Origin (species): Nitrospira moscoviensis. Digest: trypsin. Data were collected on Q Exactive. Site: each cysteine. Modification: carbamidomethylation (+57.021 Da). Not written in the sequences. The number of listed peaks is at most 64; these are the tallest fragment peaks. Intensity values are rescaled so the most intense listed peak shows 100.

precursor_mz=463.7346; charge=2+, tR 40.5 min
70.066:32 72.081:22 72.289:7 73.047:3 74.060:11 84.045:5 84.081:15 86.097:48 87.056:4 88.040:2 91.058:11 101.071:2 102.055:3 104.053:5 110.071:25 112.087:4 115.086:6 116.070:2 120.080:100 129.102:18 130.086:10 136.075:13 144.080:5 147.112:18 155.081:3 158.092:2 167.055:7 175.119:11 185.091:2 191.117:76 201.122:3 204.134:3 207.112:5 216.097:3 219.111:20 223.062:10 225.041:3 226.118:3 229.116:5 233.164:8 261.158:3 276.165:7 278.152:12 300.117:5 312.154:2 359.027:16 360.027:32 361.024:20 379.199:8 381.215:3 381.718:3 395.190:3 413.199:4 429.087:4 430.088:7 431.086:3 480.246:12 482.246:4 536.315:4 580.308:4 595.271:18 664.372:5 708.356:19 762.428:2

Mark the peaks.
147.112,y1
278.152,y2
379.199,y3
480.246,y4
595.271,y5
708.356,y6
219.111,b2
129.102,y1-H2O
130.086,y1-NH3
191.117,a2
201.122,LD-CO internal
229.116,LD internal
233.164,FL-CO internal
261.158,FL internal
74.060,T immonium
84.081,K-NH3 immonium
86.097,L/I immonium
88.040,D immonium
104.053,M immonium
120.080,F immonium

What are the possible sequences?
1. AFLDTTMK: 0.99

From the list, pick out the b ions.
b2.

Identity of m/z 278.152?
The signal at m/z 278.152 is annotated y2: the last 2 residues (MK), charge 1+.

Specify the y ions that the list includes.
y1, y2, y3, y4, y5 and y6.